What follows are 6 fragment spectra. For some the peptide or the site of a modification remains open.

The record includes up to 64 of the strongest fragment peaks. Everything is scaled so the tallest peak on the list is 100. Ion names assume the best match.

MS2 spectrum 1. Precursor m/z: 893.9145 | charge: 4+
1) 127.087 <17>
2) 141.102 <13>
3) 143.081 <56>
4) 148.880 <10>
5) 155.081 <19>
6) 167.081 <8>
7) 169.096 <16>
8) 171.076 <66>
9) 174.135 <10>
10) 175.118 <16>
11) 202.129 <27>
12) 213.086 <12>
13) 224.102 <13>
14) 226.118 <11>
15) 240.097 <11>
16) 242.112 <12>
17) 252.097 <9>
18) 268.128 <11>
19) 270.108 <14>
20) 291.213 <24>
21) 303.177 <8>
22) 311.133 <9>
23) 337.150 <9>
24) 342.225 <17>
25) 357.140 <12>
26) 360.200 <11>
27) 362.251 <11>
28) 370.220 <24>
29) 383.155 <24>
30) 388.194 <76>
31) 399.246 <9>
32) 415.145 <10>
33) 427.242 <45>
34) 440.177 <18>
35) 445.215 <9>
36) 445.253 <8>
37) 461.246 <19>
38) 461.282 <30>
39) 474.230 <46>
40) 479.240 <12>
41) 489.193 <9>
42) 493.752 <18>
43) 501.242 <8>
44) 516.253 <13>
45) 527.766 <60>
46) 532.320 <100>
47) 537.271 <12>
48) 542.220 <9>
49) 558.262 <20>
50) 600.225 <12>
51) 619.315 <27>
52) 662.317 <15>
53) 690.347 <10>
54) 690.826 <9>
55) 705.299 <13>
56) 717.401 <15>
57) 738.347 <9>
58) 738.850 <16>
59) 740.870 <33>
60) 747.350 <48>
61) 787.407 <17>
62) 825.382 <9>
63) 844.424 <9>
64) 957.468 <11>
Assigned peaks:
175.118  y(1) +R
303.177  y(2) +Q
360.200  y(3) +G
461.246  y(4) +T
619.315  y(6) +GT
690.347  y(7) +A
787.407  y(8) +P
844.424  y(9) +G
957.468  y(10) +P[Oxidation]
479.240  y(10)²⁺
527.766  y(11)²⁺ +P
662.317  y(14)²⁺ +PDG
690.826  y(15)²⁺ +G
747.350  y(16)²⁺ +P[Oxidation]
202.129  b(1) +[iTRAQ4plex]-G
370.220  b(3) +PA
427.242  b(4) +G
740.870  b(14)²⁺
738.347  y(16)-H2O²⁺
174.135  a(1)
342.225  a(3)
399.246  a(4)
226.118  internal PAG
268.128  internal GPP[Oxidation]
270.108  internal GPD
383.155  internal P[Oxidation]GPD
415.145  internal DP[Oxidation]GE
440.177  internal P[Oxidation]GPDG
445.253  internal GDK[iTRAQ4plex]
600.225  internal P[Oxidation]GEDGQ
738.850  y(16)-H2O²⁺ iso1
Best hit: [iTRAQ4plex]-GPAGPP[Oxidation]GGP[Oxidation]GDK[iTRAQ4plex]GDP[Oxidation]GEDGQP[Oxidation]GPDGPP[Oxidation]GPAGTTGQR
P(correct): 0.35
Runners-up: something else 0.65

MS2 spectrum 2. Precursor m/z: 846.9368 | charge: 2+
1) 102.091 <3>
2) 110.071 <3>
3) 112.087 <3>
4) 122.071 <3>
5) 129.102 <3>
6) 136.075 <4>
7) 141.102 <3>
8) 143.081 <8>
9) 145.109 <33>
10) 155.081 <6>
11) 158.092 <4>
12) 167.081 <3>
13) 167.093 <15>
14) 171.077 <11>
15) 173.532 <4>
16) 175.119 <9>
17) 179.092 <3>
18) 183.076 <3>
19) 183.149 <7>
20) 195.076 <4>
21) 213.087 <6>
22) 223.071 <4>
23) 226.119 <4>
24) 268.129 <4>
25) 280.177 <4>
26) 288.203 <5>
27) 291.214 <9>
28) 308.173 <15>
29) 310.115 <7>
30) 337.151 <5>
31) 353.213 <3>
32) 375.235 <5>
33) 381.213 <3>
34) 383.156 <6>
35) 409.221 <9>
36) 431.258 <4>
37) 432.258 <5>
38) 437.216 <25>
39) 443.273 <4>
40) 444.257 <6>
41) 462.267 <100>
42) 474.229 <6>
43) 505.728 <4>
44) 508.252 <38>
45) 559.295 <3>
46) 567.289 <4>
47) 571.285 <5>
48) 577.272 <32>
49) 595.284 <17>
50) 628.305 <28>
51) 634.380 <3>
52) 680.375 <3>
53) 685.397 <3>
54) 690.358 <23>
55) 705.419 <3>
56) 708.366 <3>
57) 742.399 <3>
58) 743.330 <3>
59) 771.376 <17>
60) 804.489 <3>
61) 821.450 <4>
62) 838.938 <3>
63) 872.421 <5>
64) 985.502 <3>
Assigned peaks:
175.119  y(1) +R
288.203  y(2) +I
375.235  y(3) +S
462.267  y(4) +S
771.376  y(6) +H[Carbamidomethyl]D
872.421  y(7) +T
985.502  y(8) +L
308.173  b(1) +[iTRAQ4plex]-Y
437.216  b(2) +E
508.252  b(3) +A
595.284  b(4) +S
708.366  b(5) +I
821.450  b(6) +L
158.092  y(1)-NH3
444.257  y(4)-H2O
577.272  b(4)-H2O
690.358  b(5)-H2O
280.177  a(1)
409.221  a(2)
567.289  a(4)
680.375  a(5)
310.115  internal H[Carbamidomethyl]D
110.071  imm(H)
112.087  imm(R-NH3)
136.075  imm(Y)
145.109  tag ion
Best hit: [iTRAQ4plex]-YEASILTH[Carbamidomethyl]DSSIR
P(correct): 0.70
Runners-up: [iTRAQ4plex]-YEASILTHD[Carbamidomethyl]SSIR 0.05; something else 0.25
These differ only in where the modification sits.

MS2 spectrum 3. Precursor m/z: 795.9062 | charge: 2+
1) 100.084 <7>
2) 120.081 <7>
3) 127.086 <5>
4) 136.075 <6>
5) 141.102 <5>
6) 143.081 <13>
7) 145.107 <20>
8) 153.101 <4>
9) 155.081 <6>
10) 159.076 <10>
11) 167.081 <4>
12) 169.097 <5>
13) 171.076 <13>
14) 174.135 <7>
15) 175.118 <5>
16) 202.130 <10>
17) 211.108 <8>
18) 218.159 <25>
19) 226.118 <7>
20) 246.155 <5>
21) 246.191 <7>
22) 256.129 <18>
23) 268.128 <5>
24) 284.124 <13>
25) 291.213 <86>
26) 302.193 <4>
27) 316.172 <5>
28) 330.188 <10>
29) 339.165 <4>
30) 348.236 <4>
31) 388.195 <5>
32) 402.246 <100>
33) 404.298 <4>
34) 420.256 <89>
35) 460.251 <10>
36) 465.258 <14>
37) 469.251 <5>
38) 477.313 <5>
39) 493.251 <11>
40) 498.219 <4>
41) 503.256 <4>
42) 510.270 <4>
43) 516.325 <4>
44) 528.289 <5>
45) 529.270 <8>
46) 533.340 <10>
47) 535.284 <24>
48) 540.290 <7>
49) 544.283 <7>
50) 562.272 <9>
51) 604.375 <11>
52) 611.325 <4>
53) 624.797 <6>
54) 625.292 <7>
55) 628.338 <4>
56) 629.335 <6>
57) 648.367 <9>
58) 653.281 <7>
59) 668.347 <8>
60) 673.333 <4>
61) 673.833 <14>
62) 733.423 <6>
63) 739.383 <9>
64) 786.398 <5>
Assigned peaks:
291.213  y(1) +K[iTRAQ4plex]
420.256  y(2) +E
533.340  y(3) +L
604.375  y(4) +A
733.423  y(5) +E
624.797  y(9)²⁺
673.333  y(10)²⁺ +P
246.155  b(1) +[iTRAQ4plex]-T
529.270  b(3) +PE[Carbamidomethyl]
628.338  b(4) +V
402.246  y(2)-H2O
218.159  a(1)
256.129  internal PE[Carbamidomethyl]-CO
284.124  internal PE[Carbamidomethyl]
498.219  internal PE[Carbamidomethyl]VD
145.107  tag ion
Best hit: [iTRAQ4plex]-TPE[Carbamidomethyl]VDDEALEK[iTRAQ4plex]
P(correct): 0.85
Runners-up: something else 0.15
Monoisotopic mass: 1589.8028 Da | Bond coverage: 9 of 10 | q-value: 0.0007 | Order taken from the database: none

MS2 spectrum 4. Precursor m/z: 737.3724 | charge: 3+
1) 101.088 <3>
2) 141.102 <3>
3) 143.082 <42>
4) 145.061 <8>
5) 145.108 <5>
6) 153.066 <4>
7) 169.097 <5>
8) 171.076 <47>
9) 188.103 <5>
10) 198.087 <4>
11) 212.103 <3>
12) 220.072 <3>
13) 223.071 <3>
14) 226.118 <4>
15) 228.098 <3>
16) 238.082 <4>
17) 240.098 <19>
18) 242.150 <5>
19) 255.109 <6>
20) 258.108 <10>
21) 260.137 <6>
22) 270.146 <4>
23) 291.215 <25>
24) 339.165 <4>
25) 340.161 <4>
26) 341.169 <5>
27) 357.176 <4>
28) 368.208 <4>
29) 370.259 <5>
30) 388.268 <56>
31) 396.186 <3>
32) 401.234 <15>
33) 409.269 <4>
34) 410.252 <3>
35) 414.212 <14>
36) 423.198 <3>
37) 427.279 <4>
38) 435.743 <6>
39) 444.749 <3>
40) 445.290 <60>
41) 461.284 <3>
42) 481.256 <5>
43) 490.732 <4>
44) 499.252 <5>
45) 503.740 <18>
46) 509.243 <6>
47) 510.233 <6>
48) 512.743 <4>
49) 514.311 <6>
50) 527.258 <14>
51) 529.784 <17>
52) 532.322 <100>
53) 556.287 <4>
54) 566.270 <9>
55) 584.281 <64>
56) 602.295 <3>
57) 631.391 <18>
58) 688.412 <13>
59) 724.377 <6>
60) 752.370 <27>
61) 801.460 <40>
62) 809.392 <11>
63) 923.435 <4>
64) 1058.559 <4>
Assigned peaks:
291.215  y(1) +K[iTRAQ4plex]
388.268  y(2) +P
445.290  y(3) +G
532.322  y(4) +S
631.391  y(5) +V
688.412  y(6) +G
801.460  y(7) +P[Oxidation]
401.234  y(7)²⁺
444.749  y(8)²⁺ +S
1058.559  y(10) +P[Oxidation]G
529.784  y(10)²⁺
260.137  b(1) +[iTRAQ4plex]-D
414.212  b(3) +GP
527.258  b(4) +P[Oxidation]
584.281  b(5) +G
752.370  b(7) +PA
809.392  b(8) +G
923.435  b(9) +N
370.259  y(2)-H2O
427.279  y(3)-H2O
514.311  y(4)-H2O
435.743  y(8)-H2O²⁺
509.243  b(4)-H2O
566.270  b(5)-H2O
556.287  a(5)
724.377  a(7)
141.102  internal PA-CO
143.082  internal P[Oxidation]G-CO
145.061  internal GS
169.097  internal PA
171.076  internal P[Oxidation]G
226.118  internal GPA
240.098  internal P[Oxidation]GS-H2O
258.108  internal P[Oxidation]GS
270.146  internal P[Oxidation]GV
339.165  internal P[Oxidation]GPA
340.161  internal PAGN
357.176  internal SP[Oxidation]GV
396.186  internal P[Oxidation]GPAG
510.233  internal P[Oxidation]GPAGN
145.108  tag ion
Best hit: [iTRAQ4plex]-DGPP[Oxidation]GPAGNTGAP[Oxidation]GSP[Oxidation]GVSGPK[iTRAQ4plex]
P(correct): 0.40
Runners-up: something else 0.60

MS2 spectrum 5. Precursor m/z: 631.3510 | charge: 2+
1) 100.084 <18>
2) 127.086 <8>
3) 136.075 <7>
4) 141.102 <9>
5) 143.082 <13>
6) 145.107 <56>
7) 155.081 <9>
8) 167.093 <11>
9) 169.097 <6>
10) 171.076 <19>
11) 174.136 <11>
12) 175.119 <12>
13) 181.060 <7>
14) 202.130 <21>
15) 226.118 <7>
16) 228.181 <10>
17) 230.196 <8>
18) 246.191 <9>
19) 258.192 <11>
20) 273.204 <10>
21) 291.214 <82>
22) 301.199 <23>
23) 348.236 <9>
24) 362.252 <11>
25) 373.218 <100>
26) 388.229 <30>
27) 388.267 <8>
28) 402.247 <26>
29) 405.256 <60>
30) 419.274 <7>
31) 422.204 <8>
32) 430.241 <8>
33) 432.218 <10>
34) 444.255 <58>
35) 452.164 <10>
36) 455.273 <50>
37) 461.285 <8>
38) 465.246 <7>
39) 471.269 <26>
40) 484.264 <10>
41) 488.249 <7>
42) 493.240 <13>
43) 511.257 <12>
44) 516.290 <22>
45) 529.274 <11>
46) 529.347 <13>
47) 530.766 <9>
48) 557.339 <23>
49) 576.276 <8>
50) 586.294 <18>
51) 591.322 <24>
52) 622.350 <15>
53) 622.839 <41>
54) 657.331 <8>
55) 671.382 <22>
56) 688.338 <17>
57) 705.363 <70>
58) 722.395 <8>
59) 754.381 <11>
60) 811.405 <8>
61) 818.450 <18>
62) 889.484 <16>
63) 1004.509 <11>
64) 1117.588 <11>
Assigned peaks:
291.214  y(1) +K[iTRAQ4plex]
405.256  y(2) +N
591.322  y(3) +E[Carbamidomethyl]
705.363  y(4) +N
818.450  y(5) +L
889.484  y(6) +A
1004.509  y(7) +D
258.192  b(1) +[iTRAQ4plex]-I
373.218  b(2) +D
444.255  b(3) +A
557.339  b(4) +L
671.382  b(5) +N
273.204  y(1)-H2O
388.229  y(2)-NH3
688.338  y(4)-NH3
230.196  a(1)
529.347  a(4)
622.350  parent-H2O²⁺
622.839  parent-NH3²⁺
145.107  tag ion
Best hit: [iTRAQ4plex]-IDALNE[Carbamidomethyl]NK[iTRAQ4plex]
P(correct): 0.90
Runners-up: none found
Monoisotopic mass: 1260.6918 Da | Bond coverage: 7 of 7 | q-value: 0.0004 | Order taken from the database: none

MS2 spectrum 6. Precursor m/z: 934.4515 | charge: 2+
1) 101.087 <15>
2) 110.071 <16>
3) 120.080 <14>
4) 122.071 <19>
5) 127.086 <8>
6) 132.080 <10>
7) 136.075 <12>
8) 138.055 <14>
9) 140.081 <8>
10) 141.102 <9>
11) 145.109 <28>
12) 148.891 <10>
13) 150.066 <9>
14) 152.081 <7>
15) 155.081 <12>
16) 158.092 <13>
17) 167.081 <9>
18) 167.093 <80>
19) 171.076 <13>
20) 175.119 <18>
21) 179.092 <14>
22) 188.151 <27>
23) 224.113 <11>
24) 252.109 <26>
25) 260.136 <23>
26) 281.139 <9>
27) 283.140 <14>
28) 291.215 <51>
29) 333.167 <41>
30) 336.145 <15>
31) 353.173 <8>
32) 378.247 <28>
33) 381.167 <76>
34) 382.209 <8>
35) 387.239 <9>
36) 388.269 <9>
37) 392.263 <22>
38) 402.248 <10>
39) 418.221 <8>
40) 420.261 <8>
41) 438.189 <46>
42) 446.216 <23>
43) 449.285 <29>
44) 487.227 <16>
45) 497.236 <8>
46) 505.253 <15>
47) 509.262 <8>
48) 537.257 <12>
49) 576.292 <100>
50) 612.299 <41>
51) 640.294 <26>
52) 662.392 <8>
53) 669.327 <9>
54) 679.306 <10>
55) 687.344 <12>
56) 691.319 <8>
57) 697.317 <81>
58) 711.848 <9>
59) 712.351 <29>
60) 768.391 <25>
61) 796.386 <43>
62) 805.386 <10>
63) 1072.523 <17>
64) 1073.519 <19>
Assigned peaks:
175.119  y(1) +R
505.253  y(5)
576.292  y(6) +A
691.319  y(7) +D
1072.523  y(11)
711.848  y(14)²⁺ +H[Carbamidomethyl]GV
260.136  b(1) +[iTRAQ4plex]-D
446.216  b(2) +W
640.294  b(3) +H[Carbamidomethyl]
697.317  b(4) +G
796.386  b(5) +V
158.092  y(1)-NH3
679.306  b(4)-H2O
418.221  a(2)
612.299  a(3)
669.327  a(4)
768.391  a(5)
283.140  internal PGQ
382.209  internal VPGQ
438.189  internal WH[Carbamidomethyl]G
497.236  internal PGQVD
537.257  internal WH[Carbamidomethyl]GV
110.071  imm(H)
145.109  tag ion
1073.519  y(11) iso1
Best hit: [iTRAQ4plex]-DWH[Carbamidomethyl]GVPGQVDAAMAGR
P(correct): 0.90
Runners-up: none found
Monoisotopic mass: 1866.8917 Da | Bond coverage: 9 of 15 | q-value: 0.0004 | Order taken from the database: P6-V9, A12-G15

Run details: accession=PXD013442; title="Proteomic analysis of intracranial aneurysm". The material is from Homo sapiens. Recorded for this sample: material: brain vessel tissue; groups in itraq mix: control and three intracranial aneurysm subgroups (pooled). Digestion was done with trypsin. Instrument = LTQ Orbitrap; fragmentation = HCD.